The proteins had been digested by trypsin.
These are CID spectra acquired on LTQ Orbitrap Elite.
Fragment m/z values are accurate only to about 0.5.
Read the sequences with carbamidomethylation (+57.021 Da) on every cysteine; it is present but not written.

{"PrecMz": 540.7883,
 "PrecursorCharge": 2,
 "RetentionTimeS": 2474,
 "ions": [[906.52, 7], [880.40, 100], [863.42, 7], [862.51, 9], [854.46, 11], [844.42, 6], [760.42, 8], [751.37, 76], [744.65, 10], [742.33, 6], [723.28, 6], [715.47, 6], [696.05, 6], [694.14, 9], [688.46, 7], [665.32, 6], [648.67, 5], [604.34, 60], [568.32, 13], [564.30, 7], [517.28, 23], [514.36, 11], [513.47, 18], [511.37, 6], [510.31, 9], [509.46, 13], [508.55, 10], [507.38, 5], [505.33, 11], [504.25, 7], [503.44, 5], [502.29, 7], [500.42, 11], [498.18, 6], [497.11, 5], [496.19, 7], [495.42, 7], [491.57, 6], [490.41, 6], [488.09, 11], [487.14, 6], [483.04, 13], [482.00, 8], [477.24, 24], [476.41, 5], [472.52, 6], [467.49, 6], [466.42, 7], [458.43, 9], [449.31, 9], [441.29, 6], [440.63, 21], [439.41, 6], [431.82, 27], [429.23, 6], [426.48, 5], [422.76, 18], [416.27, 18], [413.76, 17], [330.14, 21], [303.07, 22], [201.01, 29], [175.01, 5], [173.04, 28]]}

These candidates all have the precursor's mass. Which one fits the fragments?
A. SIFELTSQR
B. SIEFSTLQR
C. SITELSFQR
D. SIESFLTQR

Candidate B, SIEFSTLQR.

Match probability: 0.99
Labelled peaks: 173.04 = a2, 175.01 = y1, 201.01 = b2, 303.07 = y2, 330.14 = b3, 416.27 = y3, 431.82 = y7-18^2+, 440.63 = y7^2+, 477.24 = b4, 517.28 = y4, 564.30 = b5, 604.34 = y5, 665.32 = b6, 751.37 = y6, 760.42 = b7-18, 880.40 = y7, 906.52 = b8